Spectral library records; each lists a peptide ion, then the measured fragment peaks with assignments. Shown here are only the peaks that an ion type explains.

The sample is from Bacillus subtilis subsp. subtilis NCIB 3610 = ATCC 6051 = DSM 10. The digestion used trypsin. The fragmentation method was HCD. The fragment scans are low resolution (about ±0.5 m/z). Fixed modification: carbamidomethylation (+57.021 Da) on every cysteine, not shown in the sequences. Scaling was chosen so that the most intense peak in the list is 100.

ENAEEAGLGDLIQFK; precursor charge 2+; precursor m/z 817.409
226.1 64 b2-18
244.1 57 b2
276.1 19 y2-18
294.1 44 y2
297.1 73 b3-18
315.1 37 b3
404.2 40 y3-18
422.3 67 y3
426.1 43 b4-18
535.4 39 y4
573.1 17 b5
626.2 16 b6-18
648.3 39 y5
763.3 25 y6
820.4 88 y7
821.3 22 y7 iso1
933.5 31 y8
990.5 100 y9
991.5 35 y9 iso1
1061.5 71 y10
1062.6 25 y10 iso1
1172.6 16 y11-18
1190.7 47 y11
1191.7 17 y11 iso1
Probability correct: 99%

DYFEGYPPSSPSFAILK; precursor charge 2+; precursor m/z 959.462
251.1 26 a2
260.3 13 y2
279.0 30 b2
426.1 12 b3
444.2 9 y4
572.6 79 y11^2
584.1 8 a5
612.1 22 b5
613.1 12 b5 iso1
775.3 20 y7 or b6
1046.4 14 y10
1143.5 100 y11
Probability correct: 90%

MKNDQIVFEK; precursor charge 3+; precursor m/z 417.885
260.1 27 b2
261.6 27 y4^2
276.1 49 y2
423.2 100 y3
424.2 28 y3 iso1
471.1 15 b4-18
489.2 16 b4
522.1 100 y4
523.1 25 y4 iso1
560.9 19 y9^2
599.2 30 b5-18
617.2 39 b5
635.4 28 y5
Probability correct: 99%

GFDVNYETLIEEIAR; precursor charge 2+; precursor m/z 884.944
205.1 26 b2
229.2 8 y2-17
246.2 15 y2
320.1 100 b3
342.3 6 y3-17
359.1 17 y3
391.1 13 a4
419.3 13 b4
488.2 30 y4
489.1 11 y4 iso1
516.1 14 b5-17
599.2 7 y5-18
617.2 27 y5
679.2 6 b6-17
696.2 6 b6
730.3 32 y6
843.3 19 y7
944.5 33 y8
1056.4 6 y9-17
1073.5 40 y9
Probability correct: 99%